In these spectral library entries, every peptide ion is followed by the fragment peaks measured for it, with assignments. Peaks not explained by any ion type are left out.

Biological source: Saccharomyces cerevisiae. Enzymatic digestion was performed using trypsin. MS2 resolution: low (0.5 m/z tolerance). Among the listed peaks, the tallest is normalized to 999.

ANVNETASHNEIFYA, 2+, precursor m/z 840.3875
253.2: 280 (y_2)
399.2: 201 (b_4)
400.2: 999 (y_3)
513.3: 124 (y_4)
584.3: 411 (b_11++)
611.3: 93 (b_6-H2O)
629.3: 177 (b_6)
640.8: 341 (b_12++)
642.3: 118 (y_5)
705.4: 426 (b_13-H2O++)
747.9: 77 (y_13++)
756.4: 86 (y_6)
831.4: 104 (precursor-H2O++)
How sure: near certain

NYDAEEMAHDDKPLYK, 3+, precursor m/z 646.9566
250.2: 595 (a_2)
278.2: 430 (b_2)
310.2: 90 (y_2)
393.2: 111 (b_3)
464.2: 79 (b_4)
520.4: 135 (y_4)
543.8: 259 (y_9++)
609.3: 243 (y_10++ or y_15+++)
641.0: 236 (precursor-H2O+++)
673.9: 195 (y_11++)
738.4: 281 (y_12++)
763.5: 116 (y_6)
773.9: 788 (y_13++)
831.4: 999 (y_14++)
912.9: 157 (y_15++)
How sure: near certain

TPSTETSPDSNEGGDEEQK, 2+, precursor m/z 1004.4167
286.2: 353 (b_3)
387.2: 349 (b_4)
499.3: 218 (b_5-NH3)
516.3: 242 (b_5)
533.3: 345 (y_4)
617.3: 353 (b_6)
686.3: 286 (b_7-H2O)
704.3: 999 (b_7)
705.3: 551 (y_6)
762.4: 250 (y_7)
905.4: 746 (y_17++)
953.9: 214 (y_18++)
1246.5: 44 (b_12)
1304.6: 131 (y_12)
1492.7: 222 (y_14)
How sure: near certain